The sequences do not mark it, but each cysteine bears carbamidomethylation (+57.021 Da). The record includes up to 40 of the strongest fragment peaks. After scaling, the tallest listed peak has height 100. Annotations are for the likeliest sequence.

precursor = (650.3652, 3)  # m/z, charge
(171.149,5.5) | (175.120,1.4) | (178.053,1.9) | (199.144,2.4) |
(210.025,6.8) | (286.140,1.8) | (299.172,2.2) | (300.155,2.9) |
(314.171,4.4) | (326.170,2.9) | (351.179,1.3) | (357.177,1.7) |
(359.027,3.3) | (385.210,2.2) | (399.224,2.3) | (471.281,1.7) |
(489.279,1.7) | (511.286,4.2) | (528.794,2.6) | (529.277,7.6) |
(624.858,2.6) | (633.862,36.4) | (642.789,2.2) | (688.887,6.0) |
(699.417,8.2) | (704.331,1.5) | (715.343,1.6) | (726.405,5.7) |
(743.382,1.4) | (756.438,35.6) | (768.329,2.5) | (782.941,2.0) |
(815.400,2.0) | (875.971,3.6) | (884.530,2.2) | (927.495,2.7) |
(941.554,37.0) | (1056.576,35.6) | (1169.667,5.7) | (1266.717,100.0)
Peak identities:
171.149: a2
175.120: y1
199.144: b2
286.140: int(VDA)
299.172: int(LGQ)
300.155: int(DAL)
314.171: b3
326.170: int(PID)
357.177: int(DALG)
385.210: b4
399.224: int(VDAL)
471.281: y9^2
489.279: y4
511.286: int(PIDGK)
528.794: y10^2
624.858: y12-18^2
633.862: y12^2
688.887: y13-18^2
699.417: y6
726.405: y14^2
756.438: y7
782.941: y15^2
875.971: y17^2
884.530: y8
941.554: y9
1056.576: y10
1169.667: y11
1266.717: y12
Best candidate: VVDALGQPIDGKGPLTNVR (prob. 0.99)
Theoretical neutral mass: 1948.0742 Da
Intensity explained: 90%
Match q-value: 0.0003
Protein match: ATP synthase subunit alpha (atpA, Q96550)
Neutral mass: 1948.074 Da

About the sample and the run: The sample derives from Chlamydomonas reinhardtii. The sample: material: isolated lipid droplets; treatment: nitrogen starvation; genotype: abhd1-1 knockout. Enzyme: trypsin. The experiment used Q Exactive HF as its mass spectrometer.